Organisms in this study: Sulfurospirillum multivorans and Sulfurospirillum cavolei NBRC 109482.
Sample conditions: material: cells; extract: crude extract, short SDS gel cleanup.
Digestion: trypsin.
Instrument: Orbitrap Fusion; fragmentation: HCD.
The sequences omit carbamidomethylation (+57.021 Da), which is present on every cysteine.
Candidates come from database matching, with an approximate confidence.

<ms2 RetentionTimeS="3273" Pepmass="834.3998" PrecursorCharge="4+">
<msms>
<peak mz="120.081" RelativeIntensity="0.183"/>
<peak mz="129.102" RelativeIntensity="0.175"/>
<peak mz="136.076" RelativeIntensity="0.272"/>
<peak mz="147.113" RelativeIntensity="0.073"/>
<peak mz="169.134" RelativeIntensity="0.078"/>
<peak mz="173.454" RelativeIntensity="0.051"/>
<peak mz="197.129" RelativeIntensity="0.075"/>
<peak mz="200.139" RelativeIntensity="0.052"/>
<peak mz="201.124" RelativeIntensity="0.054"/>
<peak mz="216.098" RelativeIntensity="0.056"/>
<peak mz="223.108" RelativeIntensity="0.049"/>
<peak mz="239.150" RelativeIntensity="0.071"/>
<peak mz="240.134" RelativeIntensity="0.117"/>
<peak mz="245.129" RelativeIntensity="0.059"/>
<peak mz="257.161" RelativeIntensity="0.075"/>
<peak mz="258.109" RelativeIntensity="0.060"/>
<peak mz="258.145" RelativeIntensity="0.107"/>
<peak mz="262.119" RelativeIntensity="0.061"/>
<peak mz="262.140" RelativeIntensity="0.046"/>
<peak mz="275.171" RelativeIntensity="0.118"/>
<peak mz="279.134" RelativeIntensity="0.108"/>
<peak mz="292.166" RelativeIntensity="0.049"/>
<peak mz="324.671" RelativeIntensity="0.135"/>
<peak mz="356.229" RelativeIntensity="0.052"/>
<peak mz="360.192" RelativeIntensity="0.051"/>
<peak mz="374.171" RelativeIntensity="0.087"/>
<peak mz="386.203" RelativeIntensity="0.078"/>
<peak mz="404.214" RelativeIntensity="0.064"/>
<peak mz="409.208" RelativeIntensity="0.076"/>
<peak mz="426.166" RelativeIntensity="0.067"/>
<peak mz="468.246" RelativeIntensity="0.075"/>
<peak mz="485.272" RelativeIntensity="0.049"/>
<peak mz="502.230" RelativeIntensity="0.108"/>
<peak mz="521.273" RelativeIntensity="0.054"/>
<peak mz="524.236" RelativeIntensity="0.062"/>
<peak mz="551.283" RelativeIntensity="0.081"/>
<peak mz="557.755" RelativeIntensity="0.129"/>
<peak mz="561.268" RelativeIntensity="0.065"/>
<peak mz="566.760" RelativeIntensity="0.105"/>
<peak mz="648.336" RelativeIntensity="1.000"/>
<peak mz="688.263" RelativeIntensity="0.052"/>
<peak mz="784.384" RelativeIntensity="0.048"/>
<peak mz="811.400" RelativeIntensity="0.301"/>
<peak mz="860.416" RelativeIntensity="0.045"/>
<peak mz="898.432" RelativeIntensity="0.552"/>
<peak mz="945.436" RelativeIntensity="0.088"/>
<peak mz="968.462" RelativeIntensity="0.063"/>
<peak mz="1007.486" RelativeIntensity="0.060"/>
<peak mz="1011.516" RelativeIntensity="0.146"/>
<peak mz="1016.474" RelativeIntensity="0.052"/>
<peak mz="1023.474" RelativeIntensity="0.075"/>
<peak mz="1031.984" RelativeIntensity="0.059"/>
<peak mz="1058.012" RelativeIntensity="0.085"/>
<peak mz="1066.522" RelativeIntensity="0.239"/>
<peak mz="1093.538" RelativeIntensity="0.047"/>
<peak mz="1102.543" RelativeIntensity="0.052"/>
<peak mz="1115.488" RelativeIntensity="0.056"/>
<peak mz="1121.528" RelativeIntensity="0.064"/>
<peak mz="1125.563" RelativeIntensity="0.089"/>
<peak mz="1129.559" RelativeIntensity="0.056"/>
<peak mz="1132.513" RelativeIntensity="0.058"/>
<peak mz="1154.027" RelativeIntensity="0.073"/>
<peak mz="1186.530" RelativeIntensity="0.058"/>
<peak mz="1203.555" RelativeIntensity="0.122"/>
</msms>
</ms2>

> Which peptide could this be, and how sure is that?
QKVESTQESDAPVYKEENFNLSYPFEQK - very high, 99%

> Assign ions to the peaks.
y1 (147.113); y2 (275.171); y3 (404.214); y4 (551.283); y5 (648.336); y5++ (324.671); y6 (811.400); y7 (898.432); y8 (1011.516); y9 (1125.563); y15++ (968.462); y17++ (1066.522); b2 (257.161); b3 (356.229); b4 (485.272); b10 (1132.513); b10++ (566.760); b11 (1203.555); b18++ (1031.984); y1-H2O (129.102); y2-NH3 (258.145); y3-H2O (386.203); y17-NH3++ (1058.012); b2-H2O (239.150); b2-NH3 (240.134); b2-H2O++ (120.081); b4-NH3 (468.246); b7-NH3 (784.384); b10-NH3 (1115.488); b10-H2O++ (557.755); b11-NH3 (1186.530); b18-NH3++ (1023.474); b20-NH3++ (1154.027); internal PV-CO (169.134); internal PV (197.129); internal LS (201.124); internal PF (245.129); internal QE (258.109); internal NF (262.119); internal YK (292.166); internal PVY (360.192); internal PFE (374.171); internal PFEQ (502.230); imm(Y) (136.076)